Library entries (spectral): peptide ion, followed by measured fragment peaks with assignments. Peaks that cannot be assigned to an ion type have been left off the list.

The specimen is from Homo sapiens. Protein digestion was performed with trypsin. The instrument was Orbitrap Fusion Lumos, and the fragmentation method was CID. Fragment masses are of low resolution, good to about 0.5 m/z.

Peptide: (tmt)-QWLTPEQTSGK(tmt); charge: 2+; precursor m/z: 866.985
330.20/0.049 a1+, 358.29/0.158 b1+, 376.23/0.033 y1+, 433.27/0.036 y2+, 516.25/0.057 a2+, 520.38/0.078 y3+,
544.27/0.234 b2+, 545.33/0.018 b2+ isotope, 621.35/0.071 y4+, 629.40/0.049 a3+, 657.38/0.373 b3+, 658.37/0.039 b3+ isotope,
730.36/0.034 a4+, 732.38/0.051 y5-NH3+, 740.36/0.054 b4-H2O+, 749.40/0.101 y5+, 758.54/0.618 b4+, 858.22/0.260 prec-H2O++,
975.65/1.000 y7+, 984.56/0.072 b6+, 985.62/0.020 b6+ isotope, 1076.80/0.405 y8+, 1112.64/0.045 b7+, 1189.60/0.146 y9+,
1213.67/0.025 b8+, 1300.72/0.018 b9+, 1375.79/0.200 y10+, 1376.68/0.040 y10+ isotope
Match probability: 0.99

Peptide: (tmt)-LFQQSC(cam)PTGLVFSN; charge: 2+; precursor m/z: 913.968
343.21/0.047 b1+, 349.06/0.051 y3-H2O+, 367.15/0.303 y3+, 448.22/0.051 y4-H2O+, 466.12/0.142 y4+, 490.23/0.083 b2+,
579.13/0.027 y5+, 618.22/0.196 b3+ or y6-H2O+, 636.36/0.092 y6+, 720.47/0.031 y7-NH3+, 746.35/0.164 b4+, 834.24/1.000 y8+,
904.95/0.067 prec-H2O++, 993.50/0.950 b6+, 1081.58/0.097 y10+, 1191.77/0.178 b8+, 1209.51/0.060 y11+, 1248.60/0.083 b9+,
1337.57/0.053 y12+, 1361.69/0.493 b10+, 1362.68/0.098 b10+ isotope, 1460.80/0.894 b11+, 1461.80/0.142 b11+ isotope, 1484.83/0.028 y13+,
1607.79/0.058 b12+
Match probability: 0.99

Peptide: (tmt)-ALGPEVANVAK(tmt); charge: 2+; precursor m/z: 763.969
273.20/0.143 a1+, 301.19/0.410 b1+, 376.22/0.294 y1+, 386.27/0.131 a2+, 414.29/0.445 b2+, 415.23/0.040 b2+ isotope,
447.29/0.399 y2+, 448.21/0.039 y2+ isotope, 471.29/0.419 b3+, 472.18/0.034 b3+ isotope, 546.35/0.153 y3+, 660.44/0.277 y4+,
669.42/0.115 a5+, 697.42/0.421 b5+, 698.48/0.042 b5+ isotope, 755.30/0.479 prec-H2O++, 796.50/0.293 b6+, 797.61/0.031 b6+ isotope,
830.53/0.268 y6+, 831.58/0.042 y6+ isotope, 867.65/0.236 b7+, 981.71/0.266 b8+, 1056.87/0.625 y8+, 1113.88/1.000 y9+,
1151.89/0.276 b10+, 1226.96/0.428 y10+
Match probability: 0.99

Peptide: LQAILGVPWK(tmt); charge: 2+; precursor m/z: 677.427
313.24/0.044 b3+, 376.29/0.053 y1+, 426.29/0.077 b4+, 539.39/0.081 b5+, 596.31/0.045 b6+, 641.48/0.036 y3-H2O+,
659.37/1.000 y3+, 660.41/0.210 y3+ isotope, 668.65/0.292 prec-H2O++, 695.44/0.339 b7+, 758.61/0.069 y4+, 815.48/0.199 y5+,
928.74/0.149 y6+
Match probability: 0.99